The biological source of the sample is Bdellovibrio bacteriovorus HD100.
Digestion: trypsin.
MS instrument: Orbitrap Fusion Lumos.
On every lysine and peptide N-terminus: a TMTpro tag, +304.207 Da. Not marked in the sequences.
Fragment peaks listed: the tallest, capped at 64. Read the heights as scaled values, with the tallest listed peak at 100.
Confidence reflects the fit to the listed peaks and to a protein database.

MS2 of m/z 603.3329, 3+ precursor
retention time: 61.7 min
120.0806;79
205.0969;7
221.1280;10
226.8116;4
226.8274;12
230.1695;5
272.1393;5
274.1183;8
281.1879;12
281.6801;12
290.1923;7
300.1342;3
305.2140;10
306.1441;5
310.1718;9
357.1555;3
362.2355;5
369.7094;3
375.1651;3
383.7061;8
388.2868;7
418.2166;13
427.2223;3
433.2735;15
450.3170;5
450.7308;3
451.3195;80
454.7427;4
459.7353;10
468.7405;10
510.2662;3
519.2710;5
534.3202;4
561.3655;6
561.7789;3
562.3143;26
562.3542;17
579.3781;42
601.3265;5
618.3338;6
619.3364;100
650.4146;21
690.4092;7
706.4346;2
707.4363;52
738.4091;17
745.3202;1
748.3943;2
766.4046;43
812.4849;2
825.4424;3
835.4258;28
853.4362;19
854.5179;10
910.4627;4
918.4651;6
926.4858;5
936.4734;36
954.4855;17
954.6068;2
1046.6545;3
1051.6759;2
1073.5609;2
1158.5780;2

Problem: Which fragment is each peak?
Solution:
y1 +K 451.32
y2 +Q 579.38
y2^2 290.19
y3 +A 650.41
y4 +G 707.44
b1 +G 362.24
b2 +A 433.27
b3 +E 562.31
b4 +G 619.34
b5 +F 766.40
b6 +S 853.44
b7 +T 954.49
b9 +FG 1158.58
y2-H2O 561.37
y2-NH3 562.35
y2-NH3^2 281.68
y4-NH3 690.41
b4-H2O 601.33
b5-H2O 748.39
b6-H2O 835.43
b7-H2O 936.47
a3 534.32
a5 738.41
a6 825.44
a7 926.49
internal GF 205.10
internal TFG 306.14
immonium F 120.08
whole tag 305.21

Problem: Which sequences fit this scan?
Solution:
#1 GAEGFSTFGAQK	very high